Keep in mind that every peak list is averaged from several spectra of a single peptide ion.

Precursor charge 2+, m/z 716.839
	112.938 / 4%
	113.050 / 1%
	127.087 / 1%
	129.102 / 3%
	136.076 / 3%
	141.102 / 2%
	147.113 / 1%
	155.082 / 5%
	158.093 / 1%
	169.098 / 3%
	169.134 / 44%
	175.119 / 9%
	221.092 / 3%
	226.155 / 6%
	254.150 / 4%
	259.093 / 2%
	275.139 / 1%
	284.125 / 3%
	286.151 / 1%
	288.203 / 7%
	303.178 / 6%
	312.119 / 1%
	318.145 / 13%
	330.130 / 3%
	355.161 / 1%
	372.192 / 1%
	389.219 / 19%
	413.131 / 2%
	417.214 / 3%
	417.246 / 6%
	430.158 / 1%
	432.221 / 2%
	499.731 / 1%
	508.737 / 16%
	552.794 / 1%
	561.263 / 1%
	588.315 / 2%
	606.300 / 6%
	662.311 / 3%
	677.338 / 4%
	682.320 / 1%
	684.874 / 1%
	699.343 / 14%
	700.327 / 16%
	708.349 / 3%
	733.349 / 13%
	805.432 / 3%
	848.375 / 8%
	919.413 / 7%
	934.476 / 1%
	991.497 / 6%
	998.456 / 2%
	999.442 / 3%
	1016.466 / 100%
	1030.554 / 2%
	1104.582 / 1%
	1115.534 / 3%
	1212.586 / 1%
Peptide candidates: {"YGPVPADATEEQR": "99%"}
Bonds covered: 11 of 12
Residues the ladder does not order: Y1-G2
Assigned peaks: 175.12 (y1) | 303.18 (y2) | 432.22 (y3) | 561.26 (y4) | 662.31 (y5) | 733.35 (y6) | 848.38 (y7) | 919.41 (y8) | 1016.47 (y9) | 508.74 (y9²⁺) | 1115.53 (y10) | 1212.59 (y11) | 221.09 (b2) | 318.15 (b3) | 417.21 (b4) | 700.33 (b7) | 158.09 (y1-NH3) | 286.15 (y2-NH3) | 998.46 (y9-H2O) | 999.44 (y9-NH3) | 499.73 (y9-H2O²⁺) | 682.32 (b7-H2O) | 389.22 (a4) | 127.09 (GP-CO internal) | 141.10 (PA-CO internal) | 155.08 (GP internal) | 169.10 (PA internal) | 254.15 (GPV internal) | 259.09 (EE internal) | 284.13 (PAD internal) | 355.16 (PADA internal) | 136.08 (Imm-Y)

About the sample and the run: Organism of origin: Escherichia coli. Note that fragmentation was by HCD.